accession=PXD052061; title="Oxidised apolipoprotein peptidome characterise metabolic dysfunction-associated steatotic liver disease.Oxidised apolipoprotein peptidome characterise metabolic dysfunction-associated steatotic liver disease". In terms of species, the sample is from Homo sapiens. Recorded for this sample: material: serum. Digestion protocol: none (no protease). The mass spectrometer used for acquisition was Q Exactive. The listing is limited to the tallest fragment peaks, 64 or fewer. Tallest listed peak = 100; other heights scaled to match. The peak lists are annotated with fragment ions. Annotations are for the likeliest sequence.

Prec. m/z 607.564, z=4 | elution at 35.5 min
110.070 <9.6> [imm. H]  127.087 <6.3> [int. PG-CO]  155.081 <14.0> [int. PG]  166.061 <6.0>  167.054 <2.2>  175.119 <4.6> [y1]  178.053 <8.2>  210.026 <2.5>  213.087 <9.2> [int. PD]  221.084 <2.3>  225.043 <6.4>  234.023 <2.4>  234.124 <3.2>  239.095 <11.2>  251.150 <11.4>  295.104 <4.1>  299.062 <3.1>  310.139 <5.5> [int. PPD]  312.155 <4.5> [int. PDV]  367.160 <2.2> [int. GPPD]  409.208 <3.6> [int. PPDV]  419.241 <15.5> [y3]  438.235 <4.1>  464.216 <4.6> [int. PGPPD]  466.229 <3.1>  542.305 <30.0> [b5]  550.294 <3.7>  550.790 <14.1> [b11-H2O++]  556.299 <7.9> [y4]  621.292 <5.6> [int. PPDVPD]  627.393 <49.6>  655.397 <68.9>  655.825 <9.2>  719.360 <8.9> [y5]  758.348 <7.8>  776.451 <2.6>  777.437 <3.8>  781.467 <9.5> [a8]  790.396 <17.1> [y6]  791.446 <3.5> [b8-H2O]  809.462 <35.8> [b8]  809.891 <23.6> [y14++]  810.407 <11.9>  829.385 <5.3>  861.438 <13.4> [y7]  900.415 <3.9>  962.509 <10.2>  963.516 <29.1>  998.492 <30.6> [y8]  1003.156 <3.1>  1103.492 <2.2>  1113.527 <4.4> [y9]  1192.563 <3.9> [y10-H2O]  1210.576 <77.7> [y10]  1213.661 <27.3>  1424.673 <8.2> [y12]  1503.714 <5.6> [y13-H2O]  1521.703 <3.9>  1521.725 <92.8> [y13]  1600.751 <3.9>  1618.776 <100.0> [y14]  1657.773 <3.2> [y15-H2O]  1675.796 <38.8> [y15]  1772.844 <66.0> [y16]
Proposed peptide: SRQLGLPGPPDVPDHAAYHPFR
P(correct): 99%
Formula: C110H163N33O30; From protein: Inter-alpha-trypsin inhibitor heavy chain H4 (ITIH4, Q14624); Residues: 667-688; Organism: Homo sapiens; Residues whose order the peaks leave open: S1-G5, D11-V12, P20-F21